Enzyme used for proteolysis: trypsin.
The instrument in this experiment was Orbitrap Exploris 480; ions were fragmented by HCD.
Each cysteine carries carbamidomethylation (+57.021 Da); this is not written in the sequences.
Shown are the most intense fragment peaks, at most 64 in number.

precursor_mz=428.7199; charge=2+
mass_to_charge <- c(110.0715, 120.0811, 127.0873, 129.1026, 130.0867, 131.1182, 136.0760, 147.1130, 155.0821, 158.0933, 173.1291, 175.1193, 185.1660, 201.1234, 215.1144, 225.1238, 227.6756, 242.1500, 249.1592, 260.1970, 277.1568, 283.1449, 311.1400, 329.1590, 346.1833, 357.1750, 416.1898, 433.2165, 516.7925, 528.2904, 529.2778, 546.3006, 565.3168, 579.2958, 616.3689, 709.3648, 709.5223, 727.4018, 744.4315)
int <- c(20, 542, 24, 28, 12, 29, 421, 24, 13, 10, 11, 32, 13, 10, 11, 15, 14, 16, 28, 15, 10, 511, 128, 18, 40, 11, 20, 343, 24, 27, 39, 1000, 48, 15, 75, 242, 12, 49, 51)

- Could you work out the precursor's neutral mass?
  A neutral mass of 855.425 Da follows from (m/z − 1.00728) × 2.

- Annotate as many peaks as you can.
  175.1193 y1+ +R; 346.1833 y3+ +NG; 433.2165 y4+ +S; 546.3006 y5+ +L; 709.3648 y6+ +Y; 311.1400 b2+ +FY; 158.0933 y1-NH3+; 215.1144 y2-NH3+; 329.1590 y3-NH3+; 416.1898 y4-NH3+; 528.2904 y5-H2O+; 529.2778 y5-NH3+; 283.1449 a2+; 173.1291 internal-LS-CO; 201.1234 internal-LS; 249.1592 internal-YL-CO; 277.1568 internal-YL; 120.0811 imm. F; 136.0760 imm. Y

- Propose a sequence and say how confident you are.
  FYLSNGR
Estimated probability: 0.99

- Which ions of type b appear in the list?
  b2.

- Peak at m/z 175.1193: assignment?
  The annotation at m/z 175.1193 is y1+, which stands for the last residue (R), charge 1+.

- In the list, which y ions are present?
  y1, y3, y4, y5 and y6.

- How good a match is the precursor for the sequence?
  Theory gives m/z 428.7192; the error is then +1.6 ppm.